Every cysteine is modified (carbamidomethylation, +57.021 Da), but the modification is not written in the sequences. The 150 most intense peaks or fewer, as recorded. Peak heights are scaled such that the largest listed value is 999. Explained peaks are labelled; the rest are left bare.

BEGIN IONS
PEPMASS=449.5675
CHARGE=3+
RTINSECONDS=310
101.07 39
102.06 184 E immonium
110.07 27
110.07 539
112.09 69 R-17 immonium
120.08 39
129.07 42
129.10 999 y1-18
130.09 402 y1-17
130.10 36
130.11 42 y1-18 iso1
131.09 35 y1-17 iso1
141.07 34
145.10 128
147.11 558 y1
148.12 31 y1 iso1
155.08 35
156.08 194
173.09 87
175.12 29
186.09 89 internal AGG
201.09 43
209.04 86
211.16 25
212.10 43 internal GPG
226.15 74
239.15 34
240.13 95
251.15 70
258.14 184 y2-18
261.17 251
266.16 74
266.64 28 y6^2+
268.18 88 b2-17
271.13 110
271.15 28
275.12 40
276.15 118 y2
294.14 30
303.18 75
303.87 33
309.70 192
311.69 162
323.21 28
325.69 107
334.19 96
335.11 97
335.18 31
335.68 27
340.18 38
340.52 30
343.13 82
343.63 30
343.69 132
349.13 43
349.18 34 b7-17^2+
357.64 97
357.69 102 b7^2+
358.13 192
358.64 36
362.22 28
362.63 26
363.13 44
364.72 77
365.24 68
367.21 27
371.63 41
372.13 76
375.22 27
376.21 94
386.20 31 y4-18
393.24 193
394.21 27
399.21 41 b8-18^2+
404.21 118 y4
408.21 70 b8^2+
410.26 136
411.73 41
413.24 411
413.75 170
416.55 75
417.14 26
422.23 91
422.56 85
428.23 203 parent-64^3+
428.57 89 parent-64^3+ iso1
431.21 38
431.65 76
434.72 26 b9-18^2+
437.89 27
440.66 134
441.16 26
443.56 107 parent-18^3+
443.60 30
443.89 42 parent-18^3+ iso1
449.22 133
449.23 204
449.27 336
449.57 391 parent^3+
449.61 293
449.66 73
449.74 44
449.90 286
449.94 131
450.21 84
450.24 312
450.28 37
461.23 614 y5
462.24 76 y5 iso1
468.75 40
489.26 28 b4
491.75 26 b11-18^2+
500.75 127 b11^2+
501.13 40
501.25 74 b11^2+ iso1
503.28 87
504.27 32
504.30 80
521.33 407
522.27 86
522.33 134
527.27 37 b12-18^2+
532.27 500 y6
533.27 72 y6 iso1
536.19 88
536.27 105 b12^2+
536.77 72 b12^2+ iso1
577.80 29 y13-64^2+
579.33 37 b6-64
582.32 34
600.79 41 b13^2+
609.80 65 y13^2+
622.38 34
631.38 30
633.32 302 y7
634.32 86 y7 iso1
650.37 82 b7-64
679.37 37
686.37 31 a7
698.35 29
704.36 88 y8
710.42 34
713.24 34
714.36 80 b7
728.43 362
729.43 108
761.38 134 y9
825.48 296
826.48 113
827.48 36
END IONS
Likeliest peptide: KRM[+15.9949]GPGATAGGAEK - confident, 99%
Theoretical neutral mass: 1345.6772 Da | Matched intensity: 41% | Taxon: Homo sapiens | Observed mass: 1345.681 Da | Residues the ladder does not order: R2-G4

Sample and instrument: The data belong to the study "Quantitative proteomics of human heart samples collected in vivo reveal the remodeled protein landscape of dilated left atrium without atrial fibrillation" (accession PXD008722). Organism of origin: Homo sapiens. Conditions of this sample: material: right atrium biopsy; clinical group: mitral valve regurgitation; fraction: 6. The peptides come from proteins digested with trypsin. Instrument: Q Exactive; fragmentation: HCD.